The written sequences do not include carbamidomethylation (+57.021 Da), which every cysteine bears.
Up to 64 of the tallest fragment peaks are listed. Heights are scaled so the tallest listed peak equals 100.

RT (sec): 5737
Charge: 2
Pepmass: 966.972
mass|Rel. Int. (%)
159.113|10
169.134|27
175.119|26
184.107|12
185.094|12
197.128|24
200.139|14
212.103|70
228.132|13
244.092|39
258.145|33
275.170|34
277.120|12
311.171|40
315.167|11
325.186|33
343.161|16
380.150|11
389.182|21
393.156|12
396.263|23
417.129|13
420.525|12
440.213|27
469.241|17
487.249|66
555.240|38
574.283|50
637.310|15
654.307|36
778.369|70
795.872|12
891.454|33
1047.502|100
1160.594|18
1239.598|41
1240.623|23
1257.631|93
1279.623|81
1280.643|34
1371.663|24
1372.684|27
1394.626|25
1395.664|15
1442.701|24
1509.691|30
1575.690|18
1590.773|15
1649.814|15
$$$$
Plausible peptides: {"VPNIDDPYQIGFSPDQK": "99%"}
Modified residues: none; Explained intensity: 46%; Measured neutral mass: 1931.929 Da
Matched peaks:
169.134 a2
197.128 b2
258.145 y2-NH3
275.170 y2
311.171 b3
325.186 internal PNI
343.161 internal NID
389.182 internal PYQ
440.213 internal PNID
469.241 y4-H2O
487.249 y4
555.240 internal PNIDD
574.283 y5
654.307 b6
778.369 y7
891.454 y8
1279.623 y11
1509.691 y13

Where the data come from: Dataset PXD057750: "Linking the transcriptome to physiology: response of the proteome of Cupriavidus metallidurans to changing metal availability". The sample comes from Cupriavidus metallidurans CH34. The proteins underwent trypsin digestion. Tandem mass spectra were obtained on Orbitrap Exploris 480 by means of HCD fragmentation.